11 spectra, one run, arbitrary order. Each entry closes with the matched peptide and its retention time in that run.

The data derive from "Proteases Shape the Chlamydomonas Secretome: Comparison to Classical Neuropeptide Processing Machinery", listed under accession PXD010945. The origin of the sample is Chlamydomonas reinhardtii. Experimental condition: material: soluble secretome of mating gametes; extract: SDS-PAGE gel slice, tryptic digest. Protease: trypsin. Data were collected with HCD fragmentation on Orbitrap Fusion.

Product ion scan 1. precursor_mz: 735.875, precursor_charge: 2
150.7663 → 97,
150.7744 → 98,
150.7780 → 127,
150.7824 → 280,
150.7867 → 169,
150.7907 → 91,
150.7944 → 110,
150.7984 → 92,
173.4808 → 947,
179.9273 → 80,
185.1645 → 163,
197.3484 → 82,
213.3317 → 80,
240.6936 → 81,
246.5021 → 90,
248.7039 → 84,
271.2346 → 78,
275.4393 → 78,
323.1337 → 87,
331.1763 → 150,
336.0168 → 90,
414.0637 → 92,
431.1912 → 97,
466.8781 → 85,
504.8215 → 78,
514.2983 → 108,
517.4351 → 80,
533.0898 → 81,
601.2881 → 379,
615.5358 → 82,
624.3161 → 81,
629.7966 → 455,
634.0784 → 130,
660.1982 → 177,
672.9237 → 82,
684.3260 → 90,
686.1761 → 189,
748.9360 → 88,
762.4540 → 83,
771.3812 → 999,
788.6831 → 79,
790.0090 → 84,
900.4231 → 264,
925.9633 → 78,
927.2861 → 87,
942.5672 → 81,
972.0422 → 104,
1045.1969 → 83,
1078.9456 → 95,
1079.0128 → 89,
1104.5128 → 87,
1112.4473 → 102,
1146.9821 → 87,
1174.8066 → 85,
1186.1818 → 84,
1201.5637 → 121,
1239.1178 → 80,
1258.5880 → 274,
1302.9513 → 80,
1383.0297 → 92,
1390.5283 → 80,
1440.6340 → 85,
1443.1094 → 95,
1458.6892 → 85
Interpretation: LVGPGFEPC[+57.0215]PELR [high, 99%]
Annotated peaks: 514.2983 (y4) | 771.3812 (y6) | 900.4231 (y7) | 1104.5128 (y9) | 1201.5637 (y10) | 601.2881 (y10^2) | 1258.5880 (y11) | 629.7966 (y11^2) | 185.1645 (a2) | 431.1912 (int. PGFE)
Eluted at 82.5 min

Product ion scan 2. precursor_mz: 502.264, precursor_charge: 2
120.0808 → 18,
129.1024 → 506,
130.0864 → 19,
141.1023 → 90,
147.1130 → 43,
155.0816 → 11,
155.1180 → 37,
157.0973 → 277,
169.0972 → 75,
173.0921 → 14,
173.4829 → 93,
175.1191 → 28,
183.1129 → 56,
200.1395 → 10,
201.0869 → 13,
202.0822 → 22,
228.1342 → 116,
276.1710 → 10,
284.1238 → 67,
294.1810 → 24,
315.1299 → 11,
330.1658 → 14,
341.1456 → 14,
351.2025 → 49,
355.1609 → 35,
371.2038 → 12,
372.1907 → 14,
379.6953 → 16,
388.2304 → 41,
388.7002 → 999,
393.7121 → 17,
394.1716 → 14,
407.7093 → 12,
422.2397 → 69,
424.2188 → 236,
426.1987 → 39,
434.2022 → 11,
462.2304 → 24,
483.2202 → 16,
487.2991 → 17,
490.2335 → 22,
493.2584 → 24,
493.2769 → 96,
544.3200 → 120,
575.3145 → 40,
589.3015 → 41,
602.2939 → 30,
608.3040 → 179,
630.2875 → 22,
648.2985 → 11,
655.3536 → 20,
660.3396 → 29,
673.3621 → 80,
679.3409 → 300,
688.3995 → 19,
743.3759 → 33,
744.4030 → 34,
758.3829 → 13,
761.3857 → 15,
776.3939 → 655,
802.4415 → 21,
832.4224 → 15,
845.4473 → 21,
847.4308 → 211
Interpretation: GVAPADAAGFK [high, 99%]
Annotated peaks: 147.1130 (y1) | 294.1810 (y2) | 351.2025 (y3) | 422.2397 (y4) | 493.2769 (y5) | 608.3040 (y6) | 679.3409 (y7) | 776.3939 (y8) | 388.7002 (y8^2) | 847.4308 (y9) | 424.2188 (y9^2) | 157.0973 (b2) | 228.1342 (b3) | 130.0864 (y1-17) | 276.1710 (y2-18) | 758.3829 (y8-18) | 379.6953 (y8-18^2) | 129.1024 (a2) | 200.1395 (a3) | 493.2584 (precursor-18^2) | 141.1023 (int. AP-28) | 169.0972 (int. AP) | 284.1238 (int. PAD) | 315.1299 (int. DAAG) | 355.1609 (int. APAD) | 426.1987 (int. PADAA) | 483.2202 (int. PADAAG) | 120.0808 (Imm-F)
Probable second peptide in the scan: KMTEVATAEGVNVR, 3+, precursor 502.26. Ions: 175.1191 (y1) | 388.2304 (y3) | 487.2991 (y4) | 490.2335 (b4) | 544.3200 (y5) | 589.3015 (b5) | 660.3396 (b6) | 673.3621 (y6) | 744.4030 (y7) | 761.3857 (b7) | 832.4224 (b8) | 845.4473 (y8)
Eluted at 47.4 min

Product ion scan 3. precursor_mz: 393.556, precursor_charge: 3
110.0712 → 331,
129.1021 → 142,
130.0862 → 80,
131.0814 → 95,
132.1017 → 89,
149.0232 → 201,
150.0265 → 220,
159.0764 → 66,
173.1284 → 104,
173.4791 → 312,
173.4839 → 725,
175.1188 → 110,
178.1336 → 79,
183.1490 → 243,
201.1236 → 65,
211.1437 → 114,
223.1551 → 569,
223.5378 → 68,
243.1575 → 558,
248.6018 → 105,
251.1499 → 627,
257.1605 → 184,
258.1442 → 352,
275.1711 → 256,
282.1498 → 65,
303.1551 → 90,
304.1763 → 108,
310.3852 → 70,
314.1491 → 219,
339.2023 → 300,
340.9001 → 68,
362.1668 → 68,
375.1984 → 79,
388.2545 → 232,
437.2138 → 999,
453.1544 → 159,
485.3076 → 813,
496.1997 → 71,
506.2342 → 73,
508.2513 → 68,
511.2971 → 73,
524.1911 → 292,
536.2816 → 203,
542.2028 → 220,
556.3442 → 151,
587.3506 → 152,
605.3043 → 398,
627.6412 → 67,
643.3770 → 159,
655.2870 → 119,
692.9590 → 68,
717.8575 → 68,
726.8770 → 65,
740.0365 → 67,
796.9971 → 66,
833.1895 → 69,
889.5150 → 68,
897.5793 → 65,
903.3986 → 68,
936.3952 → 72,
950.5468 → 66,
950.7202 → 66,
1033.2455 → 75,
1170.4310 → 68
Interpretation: HIADVSAPLQK [high, 99%]
Annotated peaks: 275.1711 (y2) | 388.2545 (y3) | 485.3076 (y4) | 243.1575 (y4^2) | 556.3442 (y5) | 643.3770 (y6) | 251.1499 (b2) | 437.2138 (b4) | 536.2816 (b5) | 129.1021 (y1-18) | 130.0862 (y1-17) | 257.1605 (y2-18) | 258.1442 (y2-17) | 304.1763 (b3-18) | 605.3043 (b6-18) | 303.1551 (b6-18^2) | 223.1551 (a2) | 131.0814 (int. SA-28) | 159.0764 (int. SA) | 183.1490 (int. PL-28) | 211.1437 (int. PL) | 339.2023 (int. PLQ) | 110.0712 (Imm-H)
Eluted at 44.8 min

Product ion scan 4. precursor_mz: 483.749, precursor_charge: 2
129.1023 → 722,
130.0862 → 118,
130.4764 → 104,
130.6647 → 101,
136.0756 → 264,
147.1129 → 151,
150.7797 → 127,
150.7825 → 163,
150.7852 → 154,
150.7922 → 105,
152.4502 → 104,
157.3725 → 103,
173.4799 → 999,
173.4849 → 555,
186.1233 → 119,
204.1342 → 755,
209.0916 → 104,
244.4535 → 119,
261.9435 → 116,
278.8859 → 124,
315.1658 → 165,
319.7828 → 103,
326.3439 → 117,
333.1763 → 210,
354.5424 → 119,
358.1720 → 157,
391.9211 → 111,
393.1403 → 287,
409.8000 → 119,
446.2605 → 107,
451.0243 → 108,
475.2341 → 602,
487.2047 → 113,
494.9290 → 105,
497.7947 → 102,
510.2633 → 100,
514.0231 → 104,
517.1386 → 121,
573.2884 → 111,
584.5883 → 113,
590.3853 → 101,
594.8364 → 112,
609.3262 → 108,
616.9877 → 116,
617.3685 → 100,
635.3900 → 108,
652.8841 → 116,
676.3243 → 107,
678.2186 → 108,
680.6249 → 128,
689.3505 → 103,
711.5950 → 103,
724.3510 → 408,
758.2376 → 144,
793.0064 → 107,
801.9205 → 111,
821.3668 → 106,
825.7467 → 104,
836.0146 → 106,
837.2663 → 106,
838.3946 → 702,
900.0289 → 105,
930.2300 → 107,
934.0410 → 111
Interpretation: KNDYLEGK [high, 99%]
Annotated peaks: 147.1129 (y1) | 204.1342 (y2) | 333.1763 (y3) | 446.2605 (y4) | 609.3262 (y5) | 724.3510 (y6) | 838.3946 (y7) | 358.1720 (b3) | 129.1023 (y1-18) | 130.0862 (y1-17) | 186.1233 (y2-18) | 315.1658 (y3-18) | 821.3668 (y7-17) | 475.2341 (precursor-17^2) | 393.1403 (int. NDY) | 136.0756 (Imm-Y)
Eluted at 22.9 min

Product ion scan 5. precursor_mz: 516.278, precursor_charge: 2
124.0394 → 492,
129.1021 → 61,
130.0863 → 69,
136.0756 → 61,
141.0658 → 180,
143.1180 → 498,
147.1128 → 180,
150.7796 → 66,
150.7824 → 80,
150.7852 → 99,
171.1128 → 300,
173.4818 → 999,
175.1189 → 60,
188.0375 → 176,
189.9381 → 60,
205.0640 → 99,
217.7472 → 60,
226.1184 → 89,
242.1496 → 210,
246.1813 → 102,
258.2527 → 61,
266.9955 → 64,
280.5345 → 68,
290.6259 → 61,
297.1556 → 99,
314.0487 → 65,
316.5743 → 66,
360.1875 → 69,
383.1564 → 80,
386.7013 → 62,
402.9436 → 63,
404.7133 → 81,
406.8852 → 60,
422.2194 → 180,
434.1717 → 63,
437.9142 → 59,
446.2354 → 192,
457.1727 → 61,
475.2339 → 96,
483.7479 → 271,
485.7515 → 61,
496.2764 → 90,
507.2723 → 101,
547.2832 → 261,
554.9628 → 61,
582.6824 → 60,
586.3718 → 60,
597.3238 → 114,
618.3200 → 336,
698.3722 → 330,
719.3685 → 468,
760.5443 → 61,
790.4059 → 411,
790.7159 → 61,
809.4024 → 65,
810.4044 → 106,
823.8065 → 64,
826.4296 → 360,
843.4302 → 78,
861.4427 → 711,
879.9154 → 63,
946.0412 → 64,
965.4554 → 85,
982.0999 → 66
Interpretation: AVAATATAAER [high, 99%]
Annotated peaks: 175.1189 (y1) | 446.2354 (y4) | 547.2832 (y5) | 618.3200 (y6) | 719.3685 (y7) | 360.1875 (y7^2) | 790.4059 (y8) | 861.4427 (y9) | 171.1128 (b2) | 242.1496 (b3) | 386.7013 (y8-18^2) | 843.4302 (y9-18) | 422.2194 (y9-18^2) | 143.1180 (a2) | 507.2723 (precursor-18^2)
Probable second peptide in the scan: GM[+15.9949]QTTSYVK, 2+, precursor 515.75. Ions: 147.1128 (y1) | 205.0640 (b2) | 246.1813 (y2) | 434.1717 (b4) | 496.2764 (y4) | 597.3238 (y5) | 698.3722 (y6) | 826.4296 (y7)
Eluted at 22.4 min

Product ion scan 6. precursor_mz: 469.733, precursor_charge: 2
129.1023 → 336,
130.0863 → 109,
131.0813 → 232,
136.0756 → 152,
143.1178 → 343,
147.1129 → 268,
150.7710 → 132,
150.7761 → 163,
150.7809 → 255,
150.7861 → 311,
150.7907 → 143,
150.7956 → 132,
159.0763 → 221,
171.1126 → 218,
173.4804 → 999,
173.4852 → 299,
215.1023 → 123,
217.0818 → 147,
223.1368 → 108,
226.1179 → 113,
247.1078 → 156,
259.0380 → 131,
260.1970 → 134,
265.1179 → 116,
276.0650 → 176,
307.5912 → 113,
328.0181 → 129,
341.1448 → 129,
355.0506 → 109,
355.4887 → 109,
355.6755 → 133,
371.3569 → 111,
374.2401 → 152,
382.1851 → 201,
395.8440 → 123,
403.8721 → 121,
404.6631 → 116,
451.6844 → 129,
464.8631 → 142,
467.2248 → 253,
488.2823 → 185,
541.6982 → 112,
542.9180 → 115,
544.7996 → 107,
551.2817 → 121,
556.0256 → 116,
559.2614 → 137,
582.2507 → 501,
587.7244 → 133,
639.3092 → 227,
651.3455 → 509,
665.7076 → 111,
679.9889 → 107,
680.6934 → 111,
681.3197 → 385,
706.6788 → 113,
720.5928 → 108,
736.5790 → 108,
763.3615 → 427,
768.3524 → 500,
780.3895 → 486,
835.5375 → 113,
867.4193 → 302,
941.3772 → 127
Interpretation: ASEYNNLK [high, 99%]
Annotated peaks: 147.1129 (y1) | 260.1970 (y2) | 374.2401 (y3) | 488.2823 (y4) | 651.3455 (y5) | 780.3895 (y6) | 867.4193 (y7) | 159.0763 (b2) | 129.1023 (y1-18) | 130.0863 (y1-17) | 763.3615 (y6-17) | 382.1851 (y6-17^2) | 131.0813 (a2) | 136.0756 (Imm-Y)
Eluted at 24.9 min

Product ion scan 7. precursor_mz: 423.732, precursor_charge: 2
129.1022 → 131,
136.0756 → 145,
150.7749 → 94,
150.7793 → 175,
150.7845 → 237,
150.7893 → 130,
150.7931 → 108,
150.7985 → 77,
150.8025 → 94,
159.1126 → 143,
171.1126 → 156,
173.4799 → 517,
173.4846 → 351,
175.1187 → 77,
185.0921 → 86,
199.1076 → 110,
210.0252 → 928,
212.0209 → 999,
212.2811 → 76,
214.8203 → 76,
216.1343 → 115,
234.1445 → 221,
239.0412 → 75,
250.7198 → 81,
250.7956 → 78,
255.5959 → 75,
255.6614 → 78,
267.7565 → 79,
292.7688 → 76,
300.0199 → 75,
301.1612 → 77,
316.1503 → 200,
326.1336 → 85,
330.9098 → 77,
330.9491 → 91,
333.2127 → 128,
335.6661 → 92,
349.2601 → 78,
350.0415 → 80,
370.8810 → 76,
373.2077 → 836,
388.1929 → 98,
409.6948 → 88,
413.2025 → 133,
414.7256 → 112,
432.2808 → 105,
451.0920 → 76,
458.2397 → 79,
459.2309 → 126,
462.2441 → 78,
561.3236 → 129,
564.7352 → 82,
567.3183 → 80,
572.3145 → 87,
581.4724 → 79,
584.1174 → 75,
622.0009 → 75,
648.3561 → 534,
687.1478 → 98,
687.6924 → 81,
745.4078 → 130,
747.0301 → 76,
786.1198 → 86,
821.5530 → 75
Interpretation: TPSEVVSK [high, 99%]
Annotated peaks: 234.1445 (y2) | 333.2127 (y3) | 432.2808 (y4) | 561.3236 (y5) | 648.3561 (y6) | 745.4078 (y7) | 373.2077 (y7^2) | 199.1076 (b2) | 129.1022 (y1-18) | 216.1343 (y2-18) | 171.1126 (a2) | 414.7256 (precursor-18^2) | 316.1503 (int. SEV) | 413.2025 (int. PSEV)
Eluted at 19.3 min

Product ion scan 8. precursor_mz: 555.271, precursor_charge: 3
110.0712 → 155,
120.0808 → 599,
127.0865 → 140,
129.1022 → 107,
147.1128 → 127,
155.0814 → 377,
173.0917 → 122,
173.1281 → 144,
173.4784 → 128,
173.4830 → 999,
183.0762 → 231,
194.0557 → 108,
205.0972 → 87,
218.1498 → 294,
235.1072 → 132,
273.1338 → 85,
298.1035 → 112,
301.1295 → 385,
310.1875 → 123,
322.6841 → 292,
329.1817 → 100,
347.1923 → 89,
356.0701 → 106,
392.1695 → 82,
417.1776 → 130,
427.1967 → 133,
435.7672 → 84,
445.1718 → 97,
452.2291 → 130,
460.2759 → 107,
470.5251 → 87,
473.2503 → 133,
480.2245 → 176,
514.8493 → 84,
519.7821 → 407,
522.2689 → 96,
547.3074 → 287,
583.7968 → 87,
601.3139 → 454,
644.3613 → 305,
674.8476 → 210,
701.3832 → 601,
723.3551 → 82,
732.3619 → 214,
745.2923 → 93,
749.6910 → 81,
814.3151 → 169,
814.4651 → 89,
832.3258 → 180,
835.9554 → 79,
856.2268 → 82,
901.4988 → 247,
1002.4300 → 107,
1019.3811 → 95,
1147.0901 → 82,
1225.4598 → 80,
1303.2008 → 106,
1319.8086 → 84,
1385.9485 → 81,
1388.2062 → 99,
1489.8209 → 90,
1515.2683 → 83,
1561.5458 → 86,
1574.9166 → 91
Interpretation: EADFYHSLGPSLEAK [high, 99%]
Annotated peaks: 147.1128 (y1) | 218.1498 (y2) | 347.1923 (y3) | 460.2759 (y4) | 547.3074 (y5) | 644.3613 (y6) | 322.6841 (y6^2) | 701.3832 (y7) | 814.4651 (y8) | 901.4988 (y9) | 519.7821 (y10^2) | 601.3139 (y11^2) | 674.8476 (y12^2) | 732.3619 (y13^2) | 129.1022 (y1-18) | 329.1817 (y3-18) | 723.3551 (y13-18^2) | 183.0762 (b2-18) | 298.1035 (b3-18) | 445.1718 (b4-18) | 745.2923 (b6-18) | 832.3258 (b7-18) | 1002.4300 (b9-18) | 173.0917 (a2) | 127.0865 (int. GP-28) | 155.0814 (int. GP) | 273.1338 (int. YH-28) | 301.1295 (int. YH) | 110.0712 (Imm-H) | 120.0808 (Imm-F)
Eluted at 77.7 min

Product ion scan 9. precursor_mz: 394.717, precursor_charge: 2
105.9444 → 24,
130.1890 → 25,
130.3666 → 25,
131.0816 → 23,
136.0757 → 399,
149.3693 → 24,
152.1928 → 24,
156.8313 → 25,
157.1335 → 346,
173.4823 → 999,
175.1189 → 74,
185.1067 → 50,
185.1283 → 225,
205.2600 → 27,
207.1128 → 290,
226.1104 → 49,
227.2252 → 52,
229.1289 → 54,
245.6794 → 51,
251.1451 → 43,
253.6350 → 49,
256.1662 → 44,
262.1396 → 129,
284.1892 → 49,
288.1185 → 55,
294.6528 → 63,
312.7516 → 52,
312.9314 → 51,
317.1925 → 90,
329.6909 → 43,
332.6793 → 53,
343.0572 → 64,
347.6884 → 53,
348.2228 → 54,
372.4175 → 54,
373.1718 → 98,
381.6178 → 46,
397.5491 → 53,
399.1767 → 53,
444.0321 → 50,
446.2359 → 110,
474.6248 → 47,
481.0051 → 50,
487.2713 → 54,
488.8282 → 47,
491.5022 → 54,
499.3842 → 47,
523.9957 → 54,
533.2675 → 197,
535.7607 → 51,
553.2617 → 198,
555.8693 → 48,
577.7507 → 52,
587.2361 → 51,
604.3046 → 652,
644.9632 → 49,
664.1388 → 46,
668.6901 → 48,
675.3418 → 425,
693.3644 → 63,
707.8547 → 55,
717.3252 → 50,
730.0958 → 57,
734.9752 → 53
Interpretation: LAASEAAR [high, 99%]
Annotated peaks: 175.1189 (y1) | 317.1925 (y3) | 446.2359 (y4) | 533.2675 (y5) | 604.3046 (y6) | 675.3418 (y7) | 185.1283 (b2) | 256.1662 (b3) | 229.1289 (y2-17) | 157.1335 (a2) | 288.1185 (int. ASE)
Eluted at 16.6 min

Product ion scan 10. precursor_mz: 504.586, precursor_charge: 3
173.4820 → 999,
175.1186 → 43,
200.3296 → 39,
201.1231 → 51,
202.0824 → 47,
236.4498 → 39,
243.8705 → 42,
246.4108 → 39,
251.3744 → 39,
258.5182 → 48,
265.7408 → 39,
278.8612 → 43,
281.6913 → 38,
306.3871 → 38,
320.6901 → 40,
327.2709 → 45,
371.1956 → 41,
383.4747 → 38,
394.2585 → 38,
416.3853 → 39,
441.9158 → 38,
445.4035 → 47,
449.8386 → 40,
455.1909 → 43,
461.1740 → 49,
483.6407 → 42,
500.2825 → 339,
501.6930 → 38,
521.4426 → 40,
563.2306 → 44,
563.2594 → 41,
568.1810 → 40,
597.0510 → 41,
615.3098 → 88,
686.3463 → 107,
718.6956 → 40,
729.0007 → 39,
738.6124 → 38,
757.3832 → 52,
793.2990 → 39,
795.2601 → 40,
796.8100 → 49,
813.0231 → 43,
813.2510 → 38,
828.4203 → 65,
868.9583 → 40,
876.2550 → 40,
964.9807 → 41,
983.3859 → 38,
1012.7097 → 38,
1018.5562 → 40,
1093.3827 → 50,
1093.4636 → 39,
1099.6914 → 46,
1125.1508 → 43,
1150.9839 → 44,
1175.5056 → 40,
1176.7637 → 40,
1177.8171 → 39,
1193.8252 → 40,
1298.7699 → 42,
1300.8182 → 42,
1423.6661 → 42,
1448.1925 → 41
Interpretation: NSNSPLAAAADPLDR [high, 99%]
Annotated peaks: 175.1186 (y1) | 500.2825 (y4) | 615.3098 (y5) | 686.3463 (y6) | 757.3832 (y7) | 828.4203 (y8) | 202.0824 (b2)
Eluted at 75.6 min

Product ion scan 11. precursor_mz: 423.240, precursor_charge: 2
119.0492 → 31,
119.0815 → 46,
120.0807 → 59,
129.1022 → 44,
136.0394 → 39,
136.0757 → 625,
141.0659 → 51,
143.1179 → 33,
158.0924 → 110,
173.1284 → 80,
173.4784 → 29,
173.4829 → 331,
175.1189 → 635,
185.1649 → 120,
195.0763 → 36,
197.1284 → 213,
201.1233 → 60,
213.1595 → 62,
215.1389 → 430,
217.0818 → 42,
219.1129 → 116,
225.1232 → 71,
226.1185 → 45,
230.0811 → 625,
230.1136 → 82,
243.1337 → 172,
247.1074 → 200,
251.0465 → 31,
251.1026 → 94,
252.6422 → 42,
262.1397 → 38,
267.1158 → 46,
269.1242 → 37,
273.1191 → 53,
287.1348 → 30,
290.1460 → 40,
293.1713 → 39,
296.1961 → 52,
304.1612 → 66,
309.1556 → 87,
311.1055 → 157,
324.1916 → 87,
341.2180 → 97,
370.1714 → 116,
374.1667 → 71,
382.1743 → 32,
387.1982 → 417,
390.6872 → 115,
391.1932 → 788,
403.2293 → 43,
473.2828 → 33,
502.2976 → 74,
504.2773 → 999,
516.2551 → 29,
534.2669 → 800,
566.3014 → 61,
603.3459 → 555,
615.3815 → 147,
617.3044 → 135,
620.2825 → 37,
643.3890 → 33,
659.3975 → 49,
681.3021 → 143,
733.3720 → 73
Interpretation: ELVLSER [high, 98%]
Annotated peaks: 175.1189 (y1) | 304.1612 (y2) | 391.1932 (y3) | 504.2773 (y4) | 252.6422 (y4^2) | 603.3459 (y5) | 243.1337 (b2) | 158.0924 (y1-17) | 287.1348 (y2-17) | 374.1667 (y3-17) | 293.1713 (y5-18^2) | 225.1232 (b2-18) | 324.1916 (b3-18) | 215.1389 (a2) | 173.1284 (int. LS-28) | 185.1649 (int. LV-28) | 201.1233 (int. LS) | 213.1595 (int. LV) | 217.0818 (int. SE)
Eluted at 47.0 min